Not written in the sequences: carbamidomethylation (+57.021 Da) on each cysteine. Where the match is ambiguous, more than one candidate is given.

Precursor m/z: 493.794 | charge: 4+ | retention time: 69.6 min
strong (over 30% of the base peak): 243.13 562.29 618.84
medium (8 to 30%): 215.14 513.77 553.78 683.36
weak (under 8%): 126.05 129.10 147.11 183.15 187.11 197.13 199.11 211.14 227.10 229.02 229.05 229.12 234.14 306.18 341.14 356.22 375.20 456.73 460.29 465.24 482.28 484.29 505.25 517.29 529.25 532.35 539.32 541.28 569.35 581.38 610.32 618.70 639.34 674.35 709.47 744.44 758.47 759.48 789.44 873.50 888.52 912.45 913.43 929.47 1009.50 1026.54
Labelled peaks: [(581.38, "y5"), (709.47, "y6"), (569.35, "y10^2"), (639.34, "b6"), (460.29, "y8-H2O^2"), (758.47, "y14-H2O^2")]
Top hit: TSLHSIPVTVEVKPVLPR
Reliability: about even, 60%
Runners-up: something unlisted (about even, 40%)

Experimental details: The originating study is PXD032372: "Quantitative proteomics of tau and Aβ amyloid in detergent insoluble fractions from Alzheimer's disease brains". Biological source: Homo sapiens. The sample: material: frontal cortex; clinical group: Alzheimer's disease. Proteins were proteolysed with trypsin. Peptides were fragmented with HCD and the spectra were recorded on Orbitrap Eclipse.